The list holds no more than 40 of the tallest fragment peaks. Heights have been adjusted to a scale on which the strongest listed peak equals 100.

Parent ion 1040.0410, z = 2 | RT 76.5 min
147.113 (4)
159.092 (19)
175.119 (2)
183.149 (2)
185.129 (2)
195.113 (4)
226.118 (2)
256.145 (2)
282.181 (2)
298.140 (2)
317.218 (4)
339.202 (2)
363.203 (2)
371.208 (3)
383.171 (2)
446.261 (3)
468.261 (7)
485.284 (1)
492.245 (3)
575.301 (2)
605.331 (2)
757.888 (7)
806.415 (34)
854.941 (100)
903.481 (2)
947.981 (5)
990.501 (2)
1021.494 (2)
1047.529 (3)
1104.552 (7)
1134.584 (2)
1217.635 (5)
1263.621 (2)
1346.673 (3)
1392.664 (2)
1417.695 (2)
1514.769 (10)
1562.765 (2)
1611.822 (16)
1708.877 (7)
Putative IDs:
  IAWPPPAELGGSGSALEEGIK	99%
Precursor error: -0.5 ppm
Matched intensity: 91%
Neutral mass: 2078.067 Da
Stretches of unproven order: I1-A2, P6-A7, G13-L16, G19-I20
Assigned peaks:
147.113: y1
159.092: imm W
185.129: b2
195.113: internal PP
298.140: internal PAE
317.218: y3
363.203: internal PPPA
371.208: b3
446.261: y4
468.261: b4
492.245: internal PPPAE
575.301: y5
605.331: internal PPPAEL
757.888: y16(2+)
806.415: y17(2+)
854.941: y18(2+)
903.481: y9
947.981: y19(2+)
990.501: y10
1047.529: y11
1104.552: y12
1217.635: y13
1346.673: y14
1514.769: y16
1611.822: y17
1708.877: y18

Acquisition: Organism: Mus musculus. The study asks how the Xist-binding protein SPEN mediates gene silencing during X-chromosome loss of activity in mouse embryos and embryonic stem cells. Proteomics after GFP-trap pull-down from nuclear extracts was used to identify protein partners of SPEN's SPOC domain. Conditions of this sample: material: nuclear extract; extract: GFP-trap immunoprecipitate. The digesting enzyme was trypsin. Instrument: Q Exactive HF-X, HCD.